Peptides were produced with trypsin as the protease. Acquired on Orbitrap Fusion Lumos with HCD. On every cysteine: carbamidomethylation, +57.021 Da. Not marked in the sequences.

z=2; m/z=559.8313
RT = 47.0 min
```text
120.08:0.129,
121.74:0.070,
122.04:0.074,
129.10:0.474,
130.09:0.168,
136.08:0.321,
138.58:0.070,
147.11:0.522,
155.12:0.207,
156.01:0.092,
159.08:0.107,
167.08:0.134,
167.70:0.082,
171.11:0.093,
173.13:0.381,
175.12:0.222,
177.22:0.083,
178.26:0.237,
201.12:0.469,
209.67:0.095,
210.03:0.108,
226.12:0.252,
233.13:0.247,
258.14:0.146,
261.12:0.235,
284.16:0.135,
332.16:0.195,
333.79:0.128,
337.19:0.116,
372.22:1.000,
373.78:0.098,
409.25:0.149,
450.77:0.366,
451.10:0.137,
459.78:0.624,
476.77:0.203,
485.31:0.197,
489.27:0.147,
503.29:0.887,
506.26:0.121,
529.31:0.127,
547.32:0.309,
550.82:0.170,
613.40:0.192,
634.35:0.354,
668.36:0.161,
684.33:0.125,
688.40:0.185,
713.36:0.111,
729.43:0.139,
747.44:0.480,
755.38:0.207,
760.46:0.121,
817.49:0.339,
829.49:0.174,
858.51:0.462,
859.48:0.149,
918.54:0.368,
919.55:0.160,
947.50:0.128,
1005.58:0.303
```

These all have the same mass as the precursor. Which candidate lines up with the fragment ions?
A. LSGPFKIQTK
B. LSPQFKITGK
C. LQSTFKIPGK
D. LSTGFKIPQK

D = LSTGFKIPQK. Series b and y, matched ions: 8 for A, 6 for B, 3 for C and 15 for D.

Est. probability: 0.99
Labelled peaks: 147.11 = y1, 372.22 = y3, 485.31 = y4, 613.40 = y5, 760.46 = y6, 817.49 = y7, 409.25 = y7++, 918.54 = y8, 459.78 = y8++, 1005.58 = y9, 503.29 = y9++, 201.12 = b2, 506.26 = b5, 634.35 = b6, 747.44 = b7, 129.10 = y1-H2O, 130.09 = y1-NH3, 258.14 = y2-NH3, 450.77 = y8-H2O++, 284.16 = b3-H2O, 729.43 = b7-H2O, 173.13 = a2, 550.82 = precursor-H2O++, 159.08 = TG internal, 226.12 = PQ internal, 120.08 = F immonium